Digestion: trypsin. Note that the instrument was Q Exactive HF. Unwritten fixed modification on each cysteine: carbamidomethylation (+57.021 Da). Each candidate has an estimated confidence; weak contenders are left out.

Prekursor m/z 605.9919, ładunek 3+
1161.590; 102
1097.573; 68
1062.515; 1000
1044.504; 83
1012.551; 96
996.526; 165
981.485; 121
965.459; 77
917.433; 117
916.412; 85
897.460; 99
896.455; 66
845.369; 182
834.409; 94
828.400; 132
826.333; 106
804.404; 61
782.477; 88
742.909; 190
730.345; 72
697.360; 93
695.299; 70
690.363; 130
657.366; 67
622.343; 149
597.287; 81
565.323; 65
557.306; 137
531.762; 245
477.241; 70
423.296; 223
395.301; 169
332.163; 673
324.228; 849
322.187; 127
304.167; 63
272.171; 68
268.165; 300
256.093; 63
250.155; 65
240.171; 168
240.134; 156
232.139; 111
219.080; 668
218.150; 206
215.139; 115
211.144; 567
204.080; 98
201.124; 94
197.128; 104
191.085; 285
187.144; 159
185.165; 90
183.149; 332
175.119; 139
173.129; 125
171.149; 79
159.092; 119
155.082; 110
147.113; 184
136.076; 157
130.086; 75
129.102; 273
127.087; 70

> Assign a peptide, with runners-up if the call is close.
* M(ox)AIPLLVPHMNLHDAK, probability 99%

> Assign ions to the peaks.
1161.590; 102 [y10]
1097.573; 68 [?]
1062.515; 1000 [y9]
1044.504; 83 [y9-H2O]
1012.551; 96 [?]
996.526; 165 [?]
981.485; 121 [?]
965.459; 77 [y8]
917.433; 117 [?]
916.412; 85 [?]
897.460; 99 [?]
896.455; 66 [?]
845.369; 182 [?]
834.409; 94 [?]
828.400; 132 [y7]
826.333; 106 [?]
804.404; 61 [?]
782.477; 88 [?]
742.909; 190 [y13^2]
730.345; 72 [int PHMNLH]
697.360; 93 [y6]
695.299; 70 [?]
690.363; 130 [?]
657.366; 67 [?]
622.343; 149 [?]
597.287; 81 [?]
565.323; 65 [?]
557.306; 137 [?]
531.762; 245 [y9^2]
477.241; 70 [?]
423.296; 223 [int PLLV]
395.301; 169 [?]
332.163; 673 [b3]
324.228; 849 [int IPL]
322.187; 127 [?]
304.167; 63 [a3]
272.171; 68 [?]
268.165; 300 [b3-CH4SO]
256.093; 63 [?]
250.155; 65 [?]
240.171; 168 [?]
240.134; 156 [?]
232.139; 111 [?]
219.080; 668 [b2]
218.150; 206 [y2]
215.139; 115 [?]
211.144; 567 [?]
204.080; 98 [?]
201.124; 94 [y2-NH3]
197.128; 104 [?]
191.085; 285 [a2]
187.144; 159 [?]
185.165; 90 [?]
183.149; 332 [?]
175.119; 139 [?]
173.129; 125 [?]
171.149; 79 [?]
159.092; 119 [?]
155.082; 110 [b2-CH4SO]
147.113; 184 [y1]
136.076; 157 [?]
130.086; 75 [y1-NH3]
129.102; 273 [y1-H2O]
127.087; 70 [?]

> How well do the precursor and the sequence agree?
Calculation gives m/z 605.9918, hence an error of +0.2 ppm.

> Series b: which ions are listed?
b2 and b3.

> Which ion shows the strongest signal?
You are looking at y9 at m/z 1062.515, which corresponds to the last 9 residues (PHMNLHDAK), charge 1+.